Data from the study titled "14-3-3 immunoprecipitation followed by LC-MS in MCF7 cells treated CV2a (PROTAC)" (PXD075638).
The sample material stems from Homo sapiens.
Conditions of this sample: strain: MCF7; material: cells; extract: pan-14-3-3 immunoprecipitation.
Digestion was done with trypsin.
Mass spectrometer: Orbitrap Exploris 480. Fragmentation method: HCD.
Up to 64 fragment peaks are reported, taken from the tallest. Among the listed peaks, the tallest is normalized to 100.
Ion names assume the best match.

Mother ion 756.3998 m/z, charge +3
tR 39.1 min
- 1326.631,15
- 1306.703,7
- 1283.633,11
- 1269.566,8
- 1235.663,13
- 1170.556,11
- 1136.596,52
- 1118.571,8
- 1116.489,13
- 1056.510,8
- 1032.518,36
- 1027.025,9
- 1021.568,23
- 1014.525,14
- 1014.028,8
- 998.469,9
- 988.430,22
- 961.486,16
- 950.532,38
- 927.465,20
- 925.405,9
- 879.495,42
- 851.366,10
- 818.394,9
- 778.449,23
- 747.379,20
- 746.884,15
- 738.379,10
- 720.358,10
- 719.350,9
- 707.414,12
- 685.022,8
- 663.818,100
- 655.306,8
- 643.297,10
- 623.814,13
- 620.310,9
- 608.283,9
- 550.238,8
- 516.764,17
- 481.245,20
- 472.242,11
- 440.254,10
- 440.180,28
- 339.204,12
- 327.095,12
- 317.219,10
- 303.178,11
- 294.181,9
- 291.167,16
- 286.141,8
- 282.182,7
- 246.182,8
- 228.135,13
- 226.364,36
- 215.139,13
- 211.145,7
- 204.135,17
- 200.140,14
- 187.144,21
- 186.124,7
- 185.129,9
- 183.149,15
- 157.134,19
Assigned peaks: y2 = 294.181, y5 = 707.414, y6 = 778.449, y7 = 879.495, y7 2+ = 440.254, y8 = 950.532, y9 = 1021.568, y10 = 1136.596, y11 = 1235.663, y12 = 1306.703, y19 2+ = 1027.025, y19 3+ = 685.022, b2 = 215.139, b9 = 961.486, b9 2+ = 481.245, b10 = 1032.518, b10 2+ = 516.764, b12 2+ = 623.814, b9-H2O 2+ = 472.242, a2 = 187.144, internal AVD = 286.141
Ranking: {"TLKGETTTEAVDAATAEK[+57.0215]VFK": "doubtful, 30%", "TLKGETTTEAVDAATAEKVFK[+57.0215]": "doubtful, 30%", "TLKGETTTEAVDAATAE[+57.0215]KVFK": "doubtful, 10%", "anything else": "doubtful, 30%"}
Measured neutral mass: 2266.178 Da